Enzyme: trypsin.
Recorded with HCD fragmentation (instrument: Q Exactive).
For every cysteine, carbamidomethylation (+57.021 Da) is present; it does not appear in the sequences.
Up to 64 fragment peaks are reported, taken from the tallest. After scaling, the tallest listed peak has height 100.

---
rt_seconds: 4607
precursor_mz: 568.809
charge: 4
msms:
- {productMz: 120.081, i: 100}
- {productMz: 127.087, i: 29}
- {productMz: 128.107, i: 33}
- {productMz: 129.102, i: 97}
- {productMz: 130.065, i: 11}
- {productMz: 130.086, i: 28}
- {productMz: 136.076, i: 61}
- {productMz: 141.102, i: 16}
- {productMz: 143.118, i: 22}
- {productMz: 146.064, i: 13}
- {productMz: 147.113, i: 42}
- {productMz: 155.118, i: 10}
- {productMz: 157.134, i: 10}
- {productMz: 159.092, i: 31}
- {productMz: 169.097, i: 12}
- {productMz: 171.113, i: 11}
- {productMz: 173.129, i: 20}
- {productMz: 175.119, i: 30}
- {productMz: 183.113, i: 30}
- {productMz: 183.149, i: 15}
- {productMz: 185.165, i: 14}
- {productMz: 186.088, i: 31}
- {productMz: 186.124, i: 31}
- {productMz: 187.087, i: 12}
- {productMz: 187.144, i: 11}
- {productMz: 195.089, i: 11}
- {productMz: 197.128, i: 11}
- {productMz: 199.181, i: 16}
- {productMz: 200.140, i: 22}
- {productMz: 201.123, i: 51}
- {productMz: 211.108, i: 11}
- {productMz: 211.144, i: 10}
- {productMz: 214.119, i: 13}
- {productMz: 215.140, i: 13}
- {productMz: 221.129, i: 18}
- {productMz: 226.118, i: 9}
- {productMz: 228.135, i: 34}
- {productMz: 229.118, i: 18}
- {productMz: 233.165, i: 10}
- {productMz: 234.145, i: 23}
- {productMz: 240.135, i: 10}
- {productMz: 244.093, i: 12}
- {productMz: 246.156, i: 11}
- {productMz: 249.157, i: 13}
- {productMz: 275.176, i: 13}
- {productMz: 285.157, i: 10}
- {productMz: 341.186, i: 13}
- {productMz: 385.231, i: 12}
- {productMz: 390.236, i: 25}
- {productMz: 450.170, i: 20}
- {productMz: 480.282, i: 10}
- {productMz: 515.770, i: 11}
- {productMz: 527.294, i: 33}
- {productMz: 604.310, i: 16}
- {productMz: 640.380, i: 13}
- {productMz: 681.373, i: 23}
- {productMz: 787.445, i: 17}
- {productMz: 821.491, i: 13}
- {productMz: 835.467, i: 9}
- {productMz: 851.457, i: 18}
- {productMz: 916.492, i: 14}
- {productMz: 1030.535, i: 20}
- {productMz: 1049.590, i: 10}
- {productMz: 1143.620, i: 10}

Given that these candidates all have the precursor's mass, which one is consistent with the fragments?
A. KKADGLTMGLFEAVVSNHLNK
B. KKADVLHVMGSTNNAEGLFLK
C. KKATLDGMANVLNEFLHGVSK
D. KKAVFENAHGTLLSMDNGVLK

Answer C: KKATLDGMANVLNEFLHGVSK.

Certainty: very high
Annotated peaks: 120.081 imm F, 129.102 b2^2+, 130.086 y1-NH3, 147.113 y1, 234.145 y2, 285.157 internal ANV, 390.236 y4, 515.770 b10^2+, 527.294 y5, 640.380 y6, 787.445 y7, 916.492 b9, 1030.535 b10, 1143.620 y10